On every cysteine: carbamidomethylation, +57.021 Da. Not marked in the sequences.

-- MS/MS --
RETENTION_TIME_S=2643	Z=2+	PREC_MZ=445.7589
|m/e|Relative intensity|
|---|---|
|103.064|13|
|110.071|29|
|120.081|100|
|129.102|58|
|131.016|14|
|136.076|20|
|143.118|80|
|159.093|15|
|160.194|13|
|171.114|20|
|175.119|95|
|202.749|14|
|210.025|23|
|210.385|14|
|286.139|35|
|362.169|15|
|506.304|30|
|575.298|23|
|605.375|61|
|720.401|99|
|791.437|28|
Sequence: VADVFLAR
P(correct): 0.99
Competing matches: none
Modifications: none
Molecular formula: C41H67N11O11
Calculated monoisotopic mass: 889.5022 Da
Intensity explained: 70%
Ions assigned:
175.119,y1
506.304,y4
605.375,y5
720.401,y6
791.437,y7
171.114,b2
286.139,b3
143.118,a2
362.169,internal DVF
120.081,imm(F)

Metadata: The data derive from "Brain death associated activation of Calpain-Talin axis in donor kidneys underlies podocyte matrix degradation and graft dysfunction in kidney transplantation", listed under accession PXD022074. The origin of the sample is Homo sapiens. The sample: run type: fraction series; material: kidney cortex biopsy, pooled; fraction: gel slice 05. Peptides were generated by digestion with trypsin. The instrument was Q Exactive HF.